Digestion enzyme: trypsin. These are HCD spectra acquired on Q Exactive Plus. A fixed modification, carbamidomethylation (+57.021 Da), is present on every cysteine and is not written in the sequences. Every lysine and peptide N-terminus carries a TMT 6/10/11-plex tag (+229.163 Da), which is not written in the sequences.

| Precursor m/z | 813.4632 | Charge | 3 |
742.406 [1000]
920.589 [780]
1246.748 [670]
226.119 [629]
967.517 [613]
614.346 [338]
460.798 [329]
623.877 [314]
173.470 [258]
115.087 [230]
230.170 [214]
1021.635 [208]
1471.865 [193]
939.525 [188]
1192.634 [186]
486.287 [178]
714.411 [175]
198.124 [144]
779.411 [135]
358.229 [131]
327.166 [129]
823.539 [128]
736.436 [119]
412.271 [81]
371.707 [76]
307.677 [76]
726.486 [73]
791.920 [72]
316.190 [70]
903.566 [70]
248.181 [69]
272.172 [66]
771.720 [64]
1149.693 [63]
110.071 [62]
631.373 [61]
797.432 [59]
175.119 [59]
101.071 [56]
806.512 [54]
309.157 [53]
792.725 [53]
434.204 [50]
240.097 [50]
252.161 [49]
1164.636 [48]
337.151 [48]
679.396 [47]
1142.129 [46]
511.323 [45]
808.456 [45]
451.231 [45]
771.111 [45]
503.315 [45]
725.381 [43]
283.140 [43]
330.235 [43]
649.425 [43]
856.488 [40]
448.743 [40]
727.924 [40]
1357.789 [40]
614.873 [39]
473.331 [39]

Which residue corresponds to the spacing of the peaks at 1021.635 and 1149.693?
Gap: 128.058 | Match: glutamine (Q) | Residue mass: 128.059

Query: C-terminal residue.
Residue: arginine (R).

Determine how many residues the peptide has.
The peptide is 17 residues long.

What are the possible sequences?
QQQQPQPQPQTPPPKPR
P(correct): 99%
Alternatives: none

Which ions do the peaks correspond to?
  101.071 Q immonium
  175.119 y1
  198.124 int QP-CO
  226.119 int QP
  230.170 cleaved tag
  272.172 y2
  309.157 int PQT-H2O
  327.166 int PQT
  330.235 a1
  358.229 b1
  412.271 y5++
  451.231 int QPQP
  460.798 y6++
  486.287 b2
  511.323 y7++
  614.346 b3
  614.873 y9-H2O++
  623.877 y9++
  649.425 int PPPK
  679.396 y10-NH3++
  714.411 a4
  725.381 b4-NH3
  726.486 y4
  727.924 y11-NH3++
  736.436 y11++
  742.406 b4
  806.512 y5-NH3
  823.539 y5
  903.566 y6-NH3
  920.589 y6
  939.525 a6
  967.517 b6
  1021.635 y7
  1149.693 y8
  1164.636 a8
  1192.634 b8
  1246.748 y9
  1357.789 y10-NH3
  1471.865 y11

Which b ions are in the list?
b1, b2, b3, b4, b6 and b8.

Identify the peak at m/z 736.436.
The peak at m/z 736.436 comes from y11++, that is, the last 11 residues (PQPQTPPPKPR), charge 2+.